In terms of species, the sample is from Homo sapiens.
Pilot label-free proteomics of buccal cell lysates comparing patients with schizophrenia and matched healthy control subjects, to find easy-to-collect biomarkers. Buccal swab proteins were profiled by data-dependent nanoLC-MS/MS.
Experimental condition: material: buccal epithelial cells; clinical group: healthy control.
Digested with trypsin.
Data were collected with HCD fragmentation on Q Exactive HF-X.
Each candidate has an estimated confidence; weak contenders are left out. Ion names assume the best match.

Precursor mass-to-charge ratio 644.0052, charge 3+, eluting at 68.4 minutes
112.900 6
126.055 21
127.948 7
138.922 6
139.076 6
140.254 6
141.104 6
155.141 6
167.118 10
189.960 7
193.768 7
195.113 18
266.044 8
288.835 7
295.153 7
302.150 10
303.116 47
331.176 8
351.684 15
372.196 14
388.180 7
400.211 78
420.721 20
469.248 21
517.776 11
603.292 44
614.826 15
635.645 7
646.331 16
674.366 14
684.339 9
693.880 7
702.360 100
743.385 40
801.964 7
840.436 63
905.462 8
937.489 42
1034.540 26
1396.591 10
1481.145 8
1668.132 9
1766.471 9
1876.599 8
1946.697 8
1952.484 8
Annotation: y(6) at 646.331, y(7) +P at 743.385, y(7)++ at 372.196, y(8) +P at 840.436, y(8)++ at 420.721, y(9) +P at 937.489, y(9)++ at 469.248, y(10) +P at 1034.540, y(10)++ at 517.776, y(12)++ +PP at 614.826, b(3) +PFG at 302.150, b(6) +PGF at 603.292, b(7) +V at 702.360, a(7) at 674.366, int(PP-CO) at 167.118, int(PP) at 195.113
Matches:
1) PFGPGFVPPPPPPPYGPGR	90%
Modified residues: none; Mass error: +0.0 ppm; Share of listed intensity explained: 57%; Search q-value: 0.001; Protein's organism: Homo sapiens; Precursor neutral mass: 1928.994 Da; Termini: one end was not made by the enzyme; Residues whose order the peaks leave open: P1-G3, P4-F6, P14-R19